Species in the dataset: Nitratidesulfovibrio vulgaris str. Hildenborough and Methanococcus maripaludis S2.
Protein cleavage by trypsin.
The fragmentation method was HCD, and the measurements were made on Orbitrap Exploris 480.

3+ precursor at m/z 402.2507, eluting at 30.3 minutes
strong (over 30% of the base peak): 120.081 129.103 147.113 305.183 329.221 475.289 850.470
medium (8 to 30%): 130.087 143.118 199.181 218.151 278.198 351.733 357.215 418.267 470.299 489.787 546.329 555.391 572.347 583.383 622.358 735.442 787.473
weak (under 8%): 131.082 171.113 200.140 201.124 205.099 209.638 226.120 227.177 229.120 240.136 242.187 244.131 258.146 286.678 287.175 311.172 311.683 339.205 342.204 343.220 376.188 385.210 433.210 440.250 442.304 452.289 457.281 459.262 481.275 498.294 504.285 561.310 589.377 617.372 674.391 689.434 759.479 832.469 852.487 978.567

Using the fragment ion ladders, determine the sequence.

For the precursor at m/z 402.2507 in charge state 3+, the neutral mass is 1203.730 Da.

For the y series, read from the C-terminus and start from water plus a proton (19.018):
y1 147.113: +128.095 = K
y2 218.151: +71.038 = A
y3 305.183: +87.032 = S
y4 418.267: +113.084 = L/I
y5 475.289: +57.022 = G
y6 622.358: +147.069 = F
y7 735.442: +113.084 = L/I
y8 850.470: +115.028 = D
y9 978.567: +128.097 = K
From the final y ion to the full peptide (MH+): 226.17 = perhaps L/I + L/I

b series, N-terminal residue first, counted from a proton (1.007):
b2 227.177: +226.170 = perhaps L/I + L/I
b4 470.299: +243.122 = tentatively D + K, or R + S, order unknown
b5 583.383: +113.084 = L/I
b7 787.473: +204.090 = tentatively F + G, order unknown

Partial sequence: [226.170]KDLFGLSAK. Mass does not tell L from I, so L stands for either.

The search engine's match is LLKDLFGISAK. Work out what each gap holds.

- LL: calculated 226.168, observed 226.170
Total: 1203.723 Da calculated, 1203.730 Da from the precursor.

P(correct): 0.99
Peak assignments: imm F = 120.081, y1-H2O+ = 129.103, y1-NH3+ = 130.087, int(GI-CO) = 143.118, y1+ = 147.113, int(GI) = 171.113, a2+ = 199.181, y2-H2O+ = 200.140, y2-NH3+ = 201.124, int(FG) = 205.099, y4++ = 209.638, y2+ = 218.151, b2+ = 227.177, int(DL) = 229.120, int(GIS-H2O) = 240.136, int(LK) = 242.187, int(KD) = 244.131, int(GIS) = 258.146, y3-H2O+ = 287.175, y3+ = 305.183, y6++ = 311.683, b6-NH3++ = 357.215, int(DLF) = 376.188, y4+ = 418.267, int(DLFG) = 433.210, a4+ = 442.304, b4-H2O+ = 452.289, y5-H2O+ = 457.281, b4+ = 470.299, y5+ = 475.289, y9-NH3++ = 481.275, y9++ = 489.787, int(KDLF) = 504.285, y10++ = 546.329, a5+ = 555.391, b5+ = 583.383, y6+ = 622.358, y7+ = 735.442, a7+ = 759.479, b7+ = 787.473, y8+ = 850.470, y9+ = 978.567